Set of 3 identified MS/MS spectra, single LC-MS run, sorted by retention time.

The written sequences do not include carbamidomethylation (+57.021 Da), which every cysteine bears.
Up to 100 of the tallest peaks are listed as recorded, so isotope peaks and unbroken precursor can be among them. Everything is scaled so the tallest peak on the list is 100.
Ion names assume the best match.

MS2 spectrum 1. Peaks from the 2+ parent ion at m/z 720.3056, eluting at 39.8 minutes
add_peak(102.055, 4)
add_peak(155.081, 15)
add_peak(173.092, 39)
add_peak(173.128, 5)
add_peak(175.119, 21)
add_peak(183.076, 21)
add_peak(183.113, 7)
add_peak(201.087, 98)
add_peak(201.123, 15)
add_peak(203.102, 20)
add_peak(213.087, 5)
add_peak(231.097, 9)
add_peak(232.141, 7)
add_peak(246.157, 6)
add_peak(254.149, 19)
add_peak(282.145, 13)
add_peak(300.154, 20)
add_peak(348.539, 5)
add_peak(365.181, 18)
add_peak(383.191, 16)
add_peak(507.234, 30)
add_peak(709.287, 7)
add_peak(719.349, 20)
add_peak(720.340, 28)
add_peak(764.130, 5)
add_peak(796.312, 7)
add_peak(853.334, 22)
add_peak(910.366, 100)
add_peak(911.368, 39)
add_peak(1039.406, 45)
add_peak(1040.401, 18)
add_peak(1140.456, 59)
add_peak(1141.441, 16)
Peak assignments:
- 102.055: a1+
- 173.092: a2+
- 173.128: int(VT-CO)
- 175.119: y1+
- 183.076: b2-H2O+
- 183.113: int(VT-H2O)
- 201.087: b2+
- 201.123: int(VT)
- 203.102: int(TE-CO)
- 213.087: int(TE-H2O)
- 231.097: int(TE)
- 282.145: b3-H2O+
- 300.154: b3+
- 383.191: b4-H2O+
- 507.234: y4+
- 709.287: y6+
- 796.312: y7+
- 853.334: y8+
- 910.366: y9+
- 911.368: y9+ 13C
- 1039.406: y10+
- 1040.401: y10+ 13C
- 1140.456: y11+
Likeliest peptide: EAVTEGGSSDSNMR
P(correct): 0.99
Runners-up: -
Organism: Glycine max
Order not fixed by the main ion series: E1-A2, S9-D10, S11-M13

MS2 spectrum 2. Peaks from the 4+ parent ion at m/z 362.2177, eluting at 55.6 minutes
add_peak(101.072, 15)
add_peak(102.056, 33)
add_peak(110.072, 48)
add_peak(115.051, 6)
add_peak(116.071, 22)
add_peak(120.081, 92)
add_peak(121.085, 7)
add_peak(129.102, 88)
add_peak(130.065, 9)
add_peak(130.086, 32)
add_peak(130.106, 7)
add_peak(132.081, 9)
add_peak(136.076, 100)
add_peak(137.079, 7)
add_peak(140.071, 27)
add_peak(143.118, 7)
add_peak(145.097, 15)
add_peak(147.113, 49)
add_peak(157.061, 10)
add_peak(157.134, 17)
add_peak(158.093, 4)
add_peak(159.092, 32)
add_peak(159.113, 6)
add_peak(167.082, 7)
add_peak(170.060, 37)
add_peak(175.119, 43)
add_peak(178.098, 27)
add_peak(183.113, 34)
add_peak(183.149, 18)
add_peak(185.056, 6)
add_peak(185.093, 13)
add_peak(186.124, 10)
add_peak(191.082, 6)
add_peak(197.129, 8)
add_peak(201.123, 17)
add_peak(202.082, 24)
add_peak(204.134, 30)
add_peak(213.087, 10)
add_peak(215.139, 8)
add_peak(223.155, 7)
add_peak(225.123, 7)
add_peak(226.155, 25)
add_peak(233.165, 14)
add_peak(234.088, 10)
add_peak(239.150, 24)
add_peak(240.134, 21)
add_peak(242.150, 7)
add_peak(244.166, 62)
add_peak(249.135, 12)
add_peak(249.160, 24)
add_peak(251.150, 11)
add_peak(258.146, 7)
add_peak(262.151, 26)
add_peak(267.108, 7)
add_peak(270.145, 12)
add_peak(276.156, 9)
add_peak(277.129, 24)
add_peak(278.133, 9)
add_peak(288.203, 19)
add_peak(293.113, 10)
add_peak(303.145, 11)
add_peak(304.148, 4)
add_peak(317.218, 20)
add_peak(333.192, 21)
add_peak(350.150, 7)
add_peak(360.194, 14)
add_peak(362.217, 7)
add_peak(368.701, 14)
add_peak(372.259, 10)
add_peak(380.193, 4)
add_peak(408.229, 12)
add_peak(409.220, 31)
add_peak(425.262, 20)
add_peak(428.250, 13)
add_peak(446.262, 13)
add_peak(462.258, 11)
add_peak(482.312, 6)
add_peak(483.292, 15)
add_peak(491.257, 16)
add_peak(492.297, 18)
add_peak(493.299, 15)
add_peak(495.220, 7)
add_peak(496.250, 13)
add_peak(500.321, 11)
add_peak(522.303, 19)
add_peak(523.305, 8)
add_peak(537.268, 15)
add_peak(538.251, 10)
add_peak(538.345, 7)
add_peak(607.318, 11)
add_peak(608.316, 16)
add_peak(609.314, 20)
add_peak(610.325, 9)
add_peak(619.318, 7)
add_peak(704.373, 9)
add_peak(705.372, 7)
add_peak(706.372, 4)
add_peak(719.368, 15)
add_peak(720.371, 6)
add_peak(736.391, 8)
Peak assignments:
- 101.072: immonium Q
- 102.056: immonium E
- 110.072: immonium H
- 129.102: y1-H2O+
- 130.086: y1-NH3+
- 130.106: y1-H2O+ 13C
- 147.113: y1+
- 226.155: y2-H2O+
- 242.150: y4-NH3++
- 244.166: y2+
- 360.194: b6-NH3++
- 362.217: precursor++++
- 368.701: b6++
- 372.259: y3+
- 408.229: b7-H2O++
- 483.292: y4-NH3+
- 491.257: b4-NH3+
- 500.321: y4+
- 719.368: b6-NH3+
- 720.371: b6-NH3+ 13C
- 736.391: b6+
Likeliest peptide: KLHEIDPLQKPK
P(correct): 0.99
Runners-up: -
Order not fixed by the main ion series: K1-D6, P7-L8

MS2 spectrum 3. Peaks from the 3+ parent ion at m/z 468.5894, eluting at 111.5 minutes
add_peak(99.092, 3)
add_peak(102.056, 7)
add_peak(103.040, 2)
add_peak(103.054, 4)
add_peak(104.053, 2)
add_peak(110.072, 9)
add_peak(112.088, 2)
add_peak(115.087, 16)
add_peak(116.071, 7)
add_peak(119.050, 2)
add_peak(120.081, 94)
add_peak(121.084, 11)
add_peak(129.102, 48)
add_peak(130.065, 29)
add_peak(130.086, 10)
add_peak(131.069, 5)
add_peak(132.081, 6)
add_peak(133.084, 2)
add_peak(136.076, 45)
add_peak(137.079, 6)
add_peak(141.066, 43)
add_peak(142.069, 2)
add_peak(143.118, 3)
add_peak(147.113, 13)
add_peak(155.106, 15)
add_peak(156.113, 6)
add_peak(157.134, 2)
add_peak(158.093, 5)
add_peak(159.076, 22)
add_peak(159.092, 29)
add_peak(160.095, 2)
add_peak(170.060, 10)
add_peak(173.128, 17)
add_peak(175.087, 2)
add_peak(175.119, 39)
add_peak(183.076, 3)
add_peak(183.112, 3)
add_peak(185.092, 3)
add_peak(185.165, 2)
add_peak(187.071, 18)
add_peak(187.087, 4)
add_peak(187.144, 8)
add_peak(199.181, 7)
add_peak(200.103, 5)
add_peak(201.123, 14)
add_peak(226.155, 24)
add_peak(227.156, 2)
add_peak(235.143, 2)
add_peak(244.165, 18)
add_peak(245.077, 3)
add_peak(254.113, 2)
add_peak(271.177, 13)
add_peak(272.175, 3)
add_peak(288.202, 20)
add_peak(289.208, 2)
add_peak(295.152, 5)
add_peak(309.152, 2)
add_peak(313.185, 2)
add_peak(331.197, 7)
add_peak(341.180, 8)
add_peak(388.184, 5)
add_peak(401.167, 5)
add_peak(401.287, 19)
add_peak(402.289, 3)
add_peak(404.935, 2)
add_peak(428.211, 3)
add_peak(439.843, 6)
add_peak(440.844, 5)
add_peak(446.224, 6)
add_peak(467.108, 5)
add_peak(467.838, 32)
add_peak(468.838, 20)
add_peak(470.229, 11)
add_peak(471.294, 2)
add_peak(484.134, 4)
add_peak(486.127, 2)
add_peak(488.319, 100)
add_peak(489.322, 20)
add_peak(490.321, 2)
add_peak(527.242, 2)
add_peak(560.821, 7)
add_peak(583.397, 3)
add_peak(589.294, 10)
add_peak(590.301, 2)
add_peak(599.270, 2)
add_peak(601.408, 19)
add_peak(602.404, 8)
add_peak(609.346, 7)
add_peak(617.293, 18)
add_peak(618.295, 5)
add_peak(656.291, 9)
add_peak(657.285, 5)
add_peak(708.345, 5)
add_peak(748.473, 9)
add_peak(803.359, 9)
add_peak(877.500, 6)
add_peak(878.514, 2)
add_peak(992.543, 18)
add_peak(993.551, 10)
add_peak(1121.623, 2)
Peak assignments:
- 102.056: immonium E
- 112.088: immonium R-NH3
- 120.081: immonium F
- 121.084: immonium F 13C
- 158.093: y1-NH3+
- 159.076: a2+
- 173.128: int(LS-CO)
- 175.119: y1+
- 183.112: int(LS-H2O)
- 187.071: b2+
- 201.123: int(LS)
- 226.155: int(PK)
- 227.156: int(PK) 13C
- 245.077: int(DE)
- 271.177: y2-NH3+
- 288.202: y2+
- 289.208: y2+ 13C
- 341.180: int(DPK)
- 401.287: y3+
- 402.289: y3+ 13C
- 471.294: y4-NH3+
- 488.319: y4+
- 489.322: y4+ 13C
- 490.321: y4+ 13C2
- 527.242: b5+
- 560.821: y9++
- 583.397: y5-H2O+
- 601.408: y5+
- 609.346: y10++
- 617.293: int(PKDEF)
- 618.295: int(PKDEF) 13C
- 656.291: b6+
- 748.473: y6+
- 803.359: b7+
- 877.500: y7+
- 992.543: y8+
- 993.551: y8+ 13C
Likeliest peptide: ADPKDEFLSLLR
P(correct): 0.99
Runners-up: -
Order not fixed by the main ion series: A1-D2

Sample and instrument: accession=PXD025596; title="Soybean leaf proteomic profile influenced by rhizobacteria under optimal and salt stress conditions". The biological material was derived from Glycine max. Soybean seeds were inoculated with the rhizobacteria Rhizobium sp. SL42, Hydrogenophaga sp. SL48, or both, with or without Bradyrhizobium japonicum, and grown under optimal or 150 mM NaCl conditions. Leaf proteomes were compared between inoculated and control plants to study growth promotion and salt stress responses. Sample conditions: material: leaf; setting: growth chamber, vermiculite; time: 28 days after planting. The proteins had been digested by trypsin. Mass spectrometer: Q Exactive HF.